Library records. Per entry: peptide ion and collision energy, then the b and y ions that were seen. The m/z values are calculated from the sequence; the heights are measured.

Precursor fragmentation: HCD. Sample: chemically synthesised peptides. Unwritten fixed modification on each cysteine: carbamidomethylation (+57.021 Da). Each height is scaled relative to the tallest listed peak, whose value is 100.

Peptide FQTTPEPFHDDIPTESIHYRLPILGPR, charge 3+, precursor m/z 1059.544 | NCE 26
165.100 -> 14 = y3++
175.119 -> 4 = y1
276.134 -> 50 = b2
377.182 -> 10 = b3
478.230 -> 14 = b4
704.325 -> 10 = b6
711.422 -> 13 = y12++
874.994 -> 25 = y15++
931.536 -> 38 = y16++
948.446 -> 3 = b8
989.049 -> 16 = y17++
1046.563 -> 24 = y18++
1115.092 -> 23 = y19++
1188.627 -> 5 = y20++
1237.153 -> 72 = y21++
1301.674 -> 5 = y22++
1350.201 -> 100 = y23++
1400.724 -> 5 = y24++
1428.643 -> 5 = b12

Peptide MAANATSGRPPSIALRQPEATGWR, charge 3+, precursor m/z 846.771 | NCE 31
175.119 -> 43 = y1
203.085 -> 33 = b2
274.122 -> 13 = b3
459.202 -> 18 = b5
590.305 -> 26 = y5
663.335 -> 14 = b14++
791.428 -> 17 = y14++
797.928 -> 29 = b16++
816.400 -> 55 = y7
839.955 -> 100 = y15++
860.404 -> 23 = b9
861.957 -> 20 = b17++
944.458 -> 25 = y8
975.005 -> 34 = b19++
1010.523 -> 15 = b20++
1089.558 -> 13 = b22++
1168.615 -> 17 = y22++
1182.598 -> 25 = b23++

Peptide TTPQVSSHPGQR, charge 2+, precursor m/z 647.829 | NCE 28
203.103 -> 3 = b2
303.178 -> 1 = y2
360.199 -> 1 = y3
428.214 -> 1 = b4
434.225 -> 1 = y8++
457.252 -> 8 = y4
498.254 -> 1 = y9++
527.282 -> 1 = b5
546.781 -> 100 = y10++
560.773 -> 1 = b11++
594.311 -> 2 = y5
597.305 -> 3 = y11++
614.314 -> 1 = b6
681.343 -> 3 = y6
701.346 -> 1 = b7
768.375 -> 10 = y7
838.405 -> 2 = b8
867.443 -> 6 = y8
995.502 -> 1 = y9
1092.554 -> 6 = y10
1120.538 -> 1 = b11

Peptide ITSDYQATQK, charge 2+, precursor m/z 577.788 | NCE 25
147.113 -> 5 = y1
215.139 -> 83 = b2
275.171 -> 4 = y2
302.171 -> 1 = b3
369.693 -> 2 = y6++
376.219 -> 9 = y3
417.198 -> 5 = b4
427.206 -> 1 = y7++
447.256 -> 11 = y4
470.722 -> 8 = y8++
521.246 -> 19 = y9++
575.315 -> 12 = y5
580.261 -> 2 = b5
708.320 -> 2 = b6
738.378 -> 13 = y6
779.357 -> 1 = b7
853.405 -> 12 = y7
880.405 -> 1 = b8
940.437 -> 100 = y8
1008.463 -> 1 = b9
1041.485 -> 32 = y9

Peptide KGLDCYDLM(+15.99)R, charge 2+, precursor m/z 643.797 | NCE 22
175.119 -> 18 = y1
186.124 -> 9 = b2
299.208 -> 12 = b3
322.154 -> 4 = y2
414.235 -> 85 = b4
435.238 -> 100 = y3
494.697 -> 4 = y7++
550.265 -> 7 = y4
551.239 -> 4 = y8++
556.741 -> 4 = b9++
574.265 -> 5 = b5
579.750 -> 10 = y9++
713.329 -> 12 = y5
737.329 -> 4 = b6
852.356 -> 71 = b7
873.359 -> 67 = y6
965.440 -> 8 = b8
988.386 -> 19 = y7
1101.470 -> 8 = y8
1112.475 -> 8 = b9
1158.492 -> 66 = y9

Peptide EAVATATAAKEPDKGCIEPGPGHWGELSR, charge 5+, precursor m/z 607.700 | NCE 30
175.119 -> 10 = y1
201.087 -> 24 = b2
300.155 -> 6 = b3
375.235 -> 5 = y3
398.200 -> 13 = y11+++
442.722 -> 10 = y7++
504.278 -> 3 = y4
519.759 -> 24 = y9++
548.270 -> 13 = y10++
561.299 -> 35 = y5
593.958 -> 9 = y16+++
596.797 -> 100 = y11++
632.300 -> 2 = y17+++
644.325 -> 3 = b7
661.318 -> 7 = y12++
664.651 -> 23 = y18+++
707.665 -> 4 = y19+++
717.860 -> 6 = y13++
747.378 -> 34 = y6
750.364 -> 10 = y20+++
763.371 -> 3 = b23+++
774.043 -> 18 = y21+++
797.722 -> 13 = y22+++
797.875 -> 4 = y14++
825.397 -> 3 = b24+++
826.386 -> 12 = y15++
831.404 -> 21 = y23+++
855.083 -> 14 = y24+++
884.437 -> 5 = y7
888.766 -> 4 = y25+++
941.459 -> 4 = y8
996.473 -> 7 = y18++
1038.512 -> 5 = y9
1060.995 -> 3 = y19++
1095.533 -> 3 = y10
1192.586 -> 10 = y11

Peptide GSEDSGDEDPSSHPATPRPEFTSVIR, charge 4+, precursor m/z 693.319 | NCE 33
145.061 -> 17 = b2
175.119 -> 9 = y1
274.103 -> 4 = b3
288.203 -> 1 = y2
389.130 -> 9 = b4
474.303 -> 1 = y4
474.761 -> 1 = y8++
476.162 -> 5 = b5
490.940 -> 3 = y13+++
533.184 -> 1 = b6
536.627 -> 5 = y14+++
565.637 -> 2 = y15+++
575.351 -> 1 = y5
594.648 -> 5 = y16+++
601.338 -> 8 = y10++
626.999 -> 82 = y17+++
648.211 -> 1 = b7
651.862 -> 5 = y11++
665.341 -> 15 = y18+++
687.380 -> 5 = y12++
708.355 -> 10 = y19+++
722.420 -> 2 = y6
735.907 -> 100 = y13++
746.698 -> 10 = y20+++
765.705 -> 25 = y21+++
794.716 -> 21 = y22+++
804.436 -> 15 = y14++
833.058 -> 12 = y23+++
847.952 -> 8 = y15++
876.072 -> 2 = y24+++
891.468 -> 8 = y16++
892.280 -> 1 = b9
939.995 -> 49 = y17++
948.515 -> 3 = y8
997.508 -> 8 = y18++
1062.029 -> 3 = y19++
1119.543 -> 1 = y20++
1148.054 -> 1 = y21++

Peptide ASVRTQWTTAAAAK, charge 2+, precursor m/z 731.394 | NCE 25
147.113 -> 60 = y1
218.150 -> 73 = y2
289.187 -> 56 = y3
360.224 -> 31 = y4
431.261 -> 12 = y5
516.267 -> 21 = b9++
551.786 -> 36 = b10++
587.304 -> 100 = b11++
622.823 -> 38 = b12++
643.352 -> 15 = b6
658.341 -> 21 = b13++
695.875 -> 14 = y13++
829.432 -> 22 = b7
930.479 -> 20 = b8
1048.542 -> 12 = y10
1102.564 -> 28 = b10
1173.601 -> 60 = b11
1244.638 -> 84 = b12
1315.675 -> 96 = b13

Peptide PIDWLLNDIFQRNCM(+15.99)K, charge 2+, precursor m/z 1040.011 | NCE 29
211.144 -> 18 = b2
294.148 -> 13 = y2
326.171 -> 100 = b3
512.250 -> 50 = b4
568.222 -> 14 = y4
625.334 -> 58 = b5
724.323 -> 18 = y5
738.419 -> 17 = b6
852.381 -> 14 = y6
877.429 -> 57 = y13++
934.943 -> 26 = y14++
967.488 -> 44 = b8
1080.572 -> 13 = b9
1112.534 -> 26 = y8
1227.561 -> 21 = y9
1341.604 -> 46 = y10
1454.688 -> 51 = y11
1511.801 -> 20 = b12
1567.772 -> 15 = y12

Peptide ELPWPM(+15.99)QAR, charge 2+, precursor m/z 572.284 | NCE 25
175.119 -> 1 = y1
243.134 -> 5 = b2
246.156 -> 1 = y2
309.655 -> 5 = y5++
340.187 -> 1 = b3
374.215 -> 2 = y3
402.695 -> 2 = y6++
451.221 -> 100 = y7++
507.763 -> 2 = y8++
521.250 -> 1 = y4
526.266 -> 1 = b4
618.303 -> 46 = y5
770.354 -> 1 = b6
804.382 -> 5 = y6
901.435 -> 17 = y7

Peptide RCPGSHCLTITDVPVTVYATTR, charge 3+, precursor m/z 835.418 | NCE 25
175.119 -> 3 = y1
428.171 -> 9 = b7++
484.713 -> 19 = b8++
504.280 -> 15 = y9++
535.237 -> 22 = b9++
591.779 -> 9 = b10++
611.315 -> 6 = y5
642.303 -> 14 = b11++
695.304 -> 6 = b6
699.816 -> 75 = b12++
749.350 -> 51 = b13++
811.431 -> 10 = y7
847.411 -> 8 = b15++
1007.552 -> 100 = y9
1106.620 -> 8 = y10
1182.551 -> 8 = b10
1221.647 -> 15 = y11
1322.695 -> 19 = y12
1435.779 -> 7 = y13
1497.694 -> 10 = b13
1536.827 -> 7 = y14

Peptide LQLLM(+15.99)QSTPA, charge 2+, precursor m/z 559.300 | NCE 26
187.108 -> 100 = y2
242.150 -> 9 = b2
288.155 -> 4 = y3
355.234 -> 5 = b3
468.318 -> 3 = b4
615.353 -> 4 = b5
743.412 -> 7 = b6
931.492 -> 11 = b8